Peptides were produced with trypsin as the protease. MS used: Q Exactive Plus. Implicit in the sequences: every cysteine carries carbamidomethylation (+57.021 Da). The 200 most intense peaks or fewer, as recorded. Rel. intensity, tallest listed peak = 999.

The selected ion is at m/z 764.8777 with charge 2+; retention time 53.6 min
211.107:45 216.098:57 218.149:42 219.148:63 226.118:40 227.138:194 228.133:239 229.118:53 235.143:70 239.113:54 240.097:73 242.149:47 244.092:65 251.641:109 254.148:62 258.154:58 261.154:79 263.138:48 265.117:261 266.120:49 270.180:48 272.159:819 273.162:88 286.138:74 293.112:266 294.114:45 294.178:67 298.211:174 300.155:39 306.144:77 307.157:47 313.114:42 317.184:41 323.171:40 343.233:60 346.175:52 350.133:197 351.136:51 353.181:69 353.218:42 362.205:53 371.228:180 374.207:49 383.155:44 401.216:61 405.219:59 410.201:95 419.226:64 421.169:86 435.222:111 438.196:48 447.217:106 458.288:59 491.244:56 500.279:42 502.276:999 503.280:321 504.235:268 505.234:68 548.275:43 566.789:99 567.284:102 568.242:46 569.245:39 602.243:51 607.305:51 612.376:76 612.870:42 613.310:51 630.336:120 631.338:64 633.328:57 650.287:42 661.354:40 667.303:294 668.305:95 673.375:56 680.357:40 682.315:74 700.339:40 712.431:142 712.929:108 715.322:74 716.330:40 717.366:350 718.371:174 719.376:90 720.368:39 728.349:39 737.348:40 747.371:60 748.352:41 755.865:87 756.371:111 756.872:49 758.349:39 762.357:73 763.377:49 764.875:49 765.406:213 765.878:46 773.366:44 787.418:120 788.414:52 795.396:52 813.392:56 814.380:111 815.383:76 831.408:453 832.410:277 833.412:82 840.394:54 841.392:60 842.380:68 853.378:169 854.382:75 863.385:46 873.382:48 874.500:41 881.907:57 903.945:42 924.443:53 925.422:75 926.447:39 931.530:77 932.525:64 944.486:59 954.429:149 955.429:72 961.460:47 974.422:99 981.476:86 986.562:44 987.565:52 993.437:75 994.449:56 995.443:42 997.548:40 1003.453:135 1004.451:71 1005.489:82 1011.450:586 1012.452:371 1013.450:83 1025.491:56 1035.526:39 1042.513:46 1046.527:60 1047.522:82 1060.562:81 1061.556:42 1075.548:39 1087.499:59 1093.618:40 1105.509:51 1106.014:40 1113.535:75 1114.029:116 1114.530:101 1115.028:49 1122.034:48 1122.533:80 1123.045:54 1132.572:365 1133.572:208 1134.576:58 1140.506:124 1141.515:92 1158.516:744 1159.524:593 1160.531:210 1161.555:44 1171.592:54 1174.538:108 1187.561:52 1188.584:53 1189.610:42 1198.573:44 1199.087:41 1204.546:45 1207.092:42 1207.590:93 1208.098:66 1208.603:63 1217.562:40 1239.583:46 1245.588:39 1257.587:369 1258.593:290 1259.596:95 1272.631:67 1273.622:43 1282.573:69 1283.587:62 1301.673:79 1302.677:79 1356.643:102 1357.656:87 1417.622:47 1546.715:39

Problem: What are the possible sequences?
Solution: TAVVFGTWYGGENK
Chance of being right: 0.99
Other possibilities: none found

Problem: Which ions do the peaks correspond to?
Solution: 261.15 is y2, 447.22 is y4, 504.24 is y5, 667.30 is y6, 853.38 is y7, 954.43 is y8, 1011.45 is y9, 1158.52 is y10, 1257.59 is y11, 1356.64 is y12, 272.16 is b3, 371.23 is b4, 1025.49 is b9, 993.44 is y9-H2O, 1140.51 is y10-H2O, 1239.58 is y11-H2O, 254.15 is b3-H2O, 353.22 is b4-H2O, 500.28 is b5-H2O, 343.23 is a4, 755.87 is parent-H2O^2, 764.88 is parent^2, 244.09 is internal GGE, 270.18 is internal AVV, 306.14 is internal FGT, 273.16 is b3 M+1, 505.23 is y5 M+1, 668.31 is y6 M+1, 756.37 is parent-H2O^2 M+1, 756.87 is parent-H2O^2 M+2, 854.38 is y7 M+1, 955.43 is y8 M+1, 1012.45 is y9 M+1, 1013.45 is y9 M+2, 1141.52 is y10-H2O M+1, 1159.52 is y10 M+1, 1160.53 is y10 M+2, 1258.59 is y11 M+1, 1259.60 is y11 M+2, 1357.66 is y12 M+1